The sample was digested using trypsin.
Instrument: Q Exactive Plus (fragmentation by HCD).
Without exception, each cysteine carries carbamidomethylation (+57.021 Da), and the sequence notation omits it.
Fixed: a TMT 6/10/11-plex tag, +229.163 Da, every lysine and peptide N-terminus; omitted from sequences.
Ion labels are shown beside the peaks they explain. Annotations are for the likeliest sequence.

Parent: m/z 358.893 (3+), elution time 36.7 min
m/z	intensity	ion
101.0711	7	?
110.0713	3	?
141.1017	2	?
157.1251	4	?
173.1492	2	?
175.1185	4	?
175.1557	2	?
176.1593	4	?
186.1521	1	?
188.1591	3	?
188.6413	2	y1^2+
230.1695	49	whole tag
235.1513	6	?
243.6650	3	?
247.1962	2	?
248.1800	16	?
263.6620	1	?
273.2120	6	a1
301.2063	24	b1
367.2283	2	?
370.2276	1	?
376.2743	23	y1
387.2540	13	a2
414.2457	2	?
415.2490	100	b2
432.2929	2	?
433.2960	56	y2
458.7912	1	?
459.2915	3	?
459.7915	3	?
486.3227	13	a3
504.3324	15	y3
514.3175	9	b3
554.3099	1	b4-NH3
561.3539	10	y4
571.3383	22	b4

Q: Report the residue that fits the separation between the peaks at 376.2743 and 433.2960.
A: A difference of 57.0217 is observed; it matches glycine (G), residue mass 57.0215.

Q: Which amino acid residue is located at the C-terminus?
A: Lysine, K.

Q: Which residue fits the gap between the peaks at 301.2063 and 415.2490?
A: With a residue mass of 114.0429, asparagine (N) matches the gap of 114.0427.

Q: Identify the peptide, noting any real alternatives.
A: ANVGAGK, high

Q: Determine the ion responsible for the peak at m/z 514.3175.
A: That's b3 at m/z 514.3175, in other words the first 3 residues (ANV), charge 1+.

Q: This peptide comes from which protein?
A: Small ribosomal subunit protein eS24 (Rps24, P62849), residues 123 to 129.